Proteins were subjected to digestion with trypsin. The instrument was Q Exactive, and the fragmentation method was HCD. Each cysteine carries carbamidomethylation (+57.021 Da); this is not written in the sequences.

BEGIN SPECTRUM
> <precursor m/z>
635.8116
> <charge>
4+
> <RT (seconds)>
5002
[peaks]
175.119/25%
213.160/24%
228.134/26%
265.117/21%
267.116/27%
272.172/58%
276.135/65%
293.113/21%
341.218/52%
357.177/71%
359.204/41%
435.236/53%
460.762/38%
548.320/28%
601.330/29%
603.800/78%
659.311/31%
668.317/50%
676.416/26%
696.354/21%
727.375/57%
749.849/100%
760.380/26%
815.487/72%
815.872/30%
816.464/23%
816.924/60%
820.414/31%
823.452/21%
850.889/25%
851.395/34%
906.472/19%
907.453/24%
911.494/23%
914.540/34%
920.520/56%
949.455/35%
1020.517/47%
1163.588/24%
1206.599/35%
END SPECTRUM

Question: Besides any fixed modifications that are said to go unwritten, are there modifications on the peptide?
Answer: No, none to report.

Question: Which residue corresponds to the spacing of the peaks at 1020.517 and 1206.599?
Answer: A gap of 186.082 fits tryptophan (W), residue mass 186.079.

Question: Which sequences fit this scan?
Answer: INQKNELAMYEWNDDKLYPR
Probability: 99%

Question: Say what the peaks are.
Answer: [(175.119, "y1"), (228.134, "b2"), (265.117, "internal-YE-28"), (272.172, "y2"), (293.113, "internal-YE"), (357.177, "internal-NEL"), (435.236, "y3"), (548.320, "y4"), (603.800, "y9^2"), (659.311, "b11-17^2"), (668.317, "y10^2"), (676.416, "y5"), (727.375, "b6"), (749.849, "y11^2"), (850.889, "y13^2"), (851.395, "y13^2 isotope"), (906.472, "y7"), (911.494, "b8"), (1020.517, "y8"), (1206.599, "y9")]